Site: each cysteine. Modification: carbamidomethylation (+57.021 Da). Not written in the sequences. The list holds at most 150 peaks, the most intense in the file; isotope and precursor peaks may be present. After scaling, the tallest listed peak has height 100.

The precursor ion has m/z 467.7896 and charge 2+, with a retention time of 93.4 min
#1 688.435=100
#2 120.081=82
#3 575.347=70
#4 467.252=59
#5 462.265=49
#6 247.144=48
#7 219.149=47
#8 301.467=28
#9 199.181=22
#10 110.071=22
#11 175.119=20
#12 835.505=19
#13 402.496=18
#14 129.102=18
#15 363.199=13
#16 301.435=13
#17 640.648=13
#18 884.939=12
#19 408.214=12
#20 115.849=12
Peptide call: VFLLVTSR
How sure: 99%
Modifications: none | Formula: C44H75N11O11 | Matched intensity: 66% | Bonds covered: 6 of 7 | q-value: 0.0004 | From protein: Tubulin-specific chaperone C (TBCC, A0A4X1SFI3) | Location: 272-279 | Protein's organism: Sus scrofa | Residues whose order the peaks leave open: T6-S7
Explained peaks: 120.081 is F immonium; 175.119 is y1; 219.149 is a2; 247.144 is b2; 363.199 is y3; 462.265 is y4; 575.347 is y5; 688.435 is y6; 835.505 is y7

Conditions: Taxonomy: Sus scrofa domesticus. Proteins were cut into peptides with trypsin. Spectra from Q Exactive HF, fragmentation method HCD.